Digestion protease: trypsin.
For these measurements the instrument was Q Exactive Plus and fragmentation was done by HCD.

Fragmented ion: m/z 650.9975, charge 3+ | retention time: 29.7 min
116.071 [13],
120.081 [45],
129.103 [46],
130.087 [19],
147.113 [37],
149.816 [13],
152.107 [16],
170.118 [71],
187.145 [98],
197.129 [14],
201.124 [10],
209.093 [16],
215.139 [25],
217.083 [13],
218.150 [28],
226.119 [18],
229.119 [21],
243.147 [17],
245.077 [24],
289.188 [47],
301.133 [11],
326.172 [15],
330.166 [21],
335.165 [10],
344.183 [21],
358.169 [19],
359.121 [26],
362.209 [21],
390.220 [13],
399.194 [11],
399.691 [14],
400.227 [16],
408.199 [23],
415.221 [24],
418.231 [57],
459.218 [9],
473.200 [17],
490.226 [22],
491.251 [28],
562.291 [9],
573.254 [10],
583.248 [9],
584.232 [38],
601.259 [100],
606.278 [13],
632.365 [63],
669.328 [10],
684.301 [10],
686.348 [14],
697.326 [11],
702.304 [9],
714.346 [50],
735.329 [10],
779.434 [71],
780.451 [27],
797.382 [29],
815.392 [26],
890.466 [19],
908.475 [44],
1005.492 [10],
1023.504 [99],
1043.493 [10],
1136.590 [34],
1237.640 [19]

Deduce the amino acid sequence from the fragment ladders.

The neutral mass calculated from the precursor m/z 650.9975 and charge 3+ is 1949.971 Da.

Reading the y ions from the C-terminus, with water plus a proton (19.018) as the start:
y1 147.113: +128.095 = K
y2 218.150: +71.037 = A
y3 289.188: +71.038 = A
y4 418.231: +129.043 = E
y? 632.365: +214.134 = a gap (could be L/I + T, in either order)
y? 779.434: +147.069 = F
y? 908.475: +129.041 = E
y? 1023.504: +115.029 = D
y? 1136.590: +113.086 = L/I
y? 1237.640: +101.050 = T
Mass difference, last y ion to MH+: 713.34 = an unresolved gap

b ladder (N-terminus first), start = proton (1.007):
b2 243.147: +242.140 = a gap (could be E + L/I, or K + N, in either order)
b3 358.169: +115.022 = D
b4 473.200: +115.031 = D
b5 601.259: +128.059 = Q
b6 714.346: +113.087 = L/I
b7 815.392: +101.046 = T

Reading, N- to C-terminus: {242.140}DDQLTLDEF{214.134}EAAK (unresolved stretches are given as masses). Any L could be I.

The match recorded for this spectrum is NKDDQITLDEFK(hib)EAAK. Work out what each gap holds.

- NK: calculated 242.138, observed 242.140
- K(hib): calculated 214.132, observed 214.134
The whole peptide comes to 1949.958 Da, against 1949.971 measured.

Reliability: 0.90
Peaks accounted for:
147.113 → y1
218.150 → y2
289.188 → y3
418.231 → y4
632.365 → y5
779.434 → y6
390.220 → y6²⁺
908.475 → y7
1023.504 → y8
1136.590 → y9
1237.640 → y10
243.147 → b2
358.169 → b3
473.200 → b4
601.259 → b5
301.133 → b5²⁺
714.346 → b6
815.392 → b7
408.199 → b7²⁺
129.103 → y1-H2O
130.087 → y1-NH3
201.124 → y2-NH3
890.466 → y7-H2O
1005.492 → y8-H2O
226.119 → b2-NH3
583.248 → b5-H2O
584.232 → b5-NH3
797.382 → b7-H2O
399.194 → b7-H2O²⁺
399.691 → b7-NH3²⁺
686.348 → a6
187.145 → int. IT-CO
197.129 → int. IT-H2O
215.139 → int. IT
217.083 → int. DE-CO
229.119 → int. LD
245.077 → int. DE
326.172 → int. K(hib)E-H2O
330.166 → int. TLD
344.183 → int. K(hib)E
359.121 → int. DDQ
362.209 → int. FK(hib)
415.221 → int. K(hib)EA
491.251 → int. EFK(hib)
562.291 → int. FK(hib)EA
606.278 → int. DEFK(hib)
120.081 → immonium F